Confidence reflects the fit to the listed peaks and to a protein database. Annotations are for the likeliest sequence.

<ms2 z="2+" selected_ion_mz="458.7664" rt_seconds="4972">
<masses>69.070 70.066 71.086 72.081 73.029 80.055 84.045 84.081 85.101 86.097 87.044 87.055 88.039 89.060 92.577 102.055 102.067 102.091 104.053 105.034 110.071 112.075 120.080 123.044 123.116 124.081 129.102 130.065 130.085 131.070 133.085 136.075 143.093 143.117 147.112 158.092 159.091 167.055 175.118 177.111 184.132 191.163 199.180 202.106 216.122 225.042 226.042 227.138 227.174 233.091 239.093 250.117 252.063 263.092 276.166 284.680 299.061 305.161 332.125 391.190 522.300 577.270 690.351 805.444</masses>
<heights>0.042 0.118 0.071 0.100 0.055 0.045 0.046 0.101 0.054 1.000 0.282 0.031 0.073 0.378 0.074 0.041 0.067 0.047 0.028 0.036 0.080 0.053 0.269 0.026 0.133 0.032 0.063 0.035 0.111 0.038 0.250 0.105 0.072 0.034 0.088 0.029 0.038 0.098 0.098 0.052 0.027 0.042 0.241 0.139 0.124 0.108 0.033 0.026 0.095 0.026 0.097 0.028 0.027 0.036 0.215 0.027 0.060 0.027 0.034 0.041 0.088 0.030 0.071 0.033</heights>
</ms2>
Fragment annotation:
mz,ion
175.12,y_1
276.17,y_2
391.19,y_3
577.27,y_4
690.35,y_5
227.17,b_2
158.09,y_1-NH3
199.18,a_2
86.10,L/I immonium
88.04,D immonium
159.09,W immonium
Assignment: ILLWDTR
Reliability: 98%
Theoretical neutral mass: 915.5178 Da
Measured neutral mass: 915.518 Da
Order not fixed by the main ion series: none

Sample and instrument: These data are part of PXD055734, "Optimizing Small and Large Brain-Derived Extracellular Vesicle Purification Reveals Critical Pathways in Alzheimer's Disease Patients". The sample was prepared from Homo sapiens. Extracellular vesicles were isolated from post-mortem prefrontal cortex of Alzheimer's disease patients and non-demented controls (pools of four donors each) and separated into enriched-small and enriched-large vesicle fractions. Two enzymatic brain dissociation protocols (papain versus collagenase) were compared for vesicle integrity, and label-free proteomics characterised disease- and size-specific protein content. Recorded for this sample: material: brain-derived extracellular vesicles (prefrontal cortex, post-mortem); clinical group: Alzheimer's disease; extract: enriched-large extracellular vesicles; brain dissociation enzyme: collagenase. Proteins were digested with trypsin. Acquisition: HCD on Q Exactive.